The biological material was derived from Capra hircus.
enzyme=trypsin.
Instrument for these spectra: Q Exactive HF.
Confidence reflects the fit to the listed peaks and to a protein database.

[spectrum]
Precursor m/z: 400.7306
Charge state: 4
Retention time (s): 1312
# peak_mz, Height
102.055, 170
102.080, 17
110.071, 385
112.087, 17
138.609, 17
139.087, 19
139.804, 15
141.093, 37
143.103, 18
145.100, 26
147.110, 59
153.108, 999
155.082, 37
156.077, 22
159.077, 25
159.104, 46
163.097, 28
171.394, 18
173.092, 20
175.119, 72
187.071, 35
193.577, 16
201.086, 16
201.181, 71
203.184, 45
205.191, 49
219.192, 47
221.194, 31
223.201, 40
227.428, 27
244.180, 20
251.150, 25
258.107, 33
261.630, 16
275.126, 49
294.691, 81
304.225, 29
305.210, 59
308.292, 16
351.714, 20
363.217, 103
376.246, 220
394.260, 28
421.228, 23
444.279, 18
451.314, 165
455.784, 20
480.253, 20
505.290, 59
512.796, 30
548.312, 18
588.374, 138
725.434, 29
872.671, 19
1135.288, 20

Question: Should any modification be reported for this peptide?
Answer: Yes, specifically an iTRAQ 8-plex tag on the N-terminus and an iTRAQ 8-plex tag on K9.

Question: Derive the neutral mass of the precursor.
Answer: M = (m/z − 1.00728) × 4 = 1598.893 Da.

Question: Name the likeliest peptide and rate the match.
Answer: (itraq8)-AEADALHHK(itraq8)
Certainty: confident
Next best: none

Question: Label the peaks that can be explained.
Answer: 102.055 imm. E, 110.071 imm. H, 258.107 int(ADA), 294.691 y2^2, 305.210 whole tag, 363.217 y3^2, 376.246 b1, 451.314 y1, 505.290 b2, 512.796 y6^2, 548.312 y7^2, 588.374 y2, 725.434 y3

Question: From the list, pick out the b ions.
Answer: b1 and b2.

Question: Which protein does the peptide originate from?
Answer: Reticulophagy regulator family member 2 (RETREG2, A0A452DZQ1), residues 245 to 253.

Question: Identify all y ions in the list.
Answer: y1, y2, y3, y6 and y7.

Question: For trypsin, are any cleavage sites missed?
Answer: Missed sites: 0.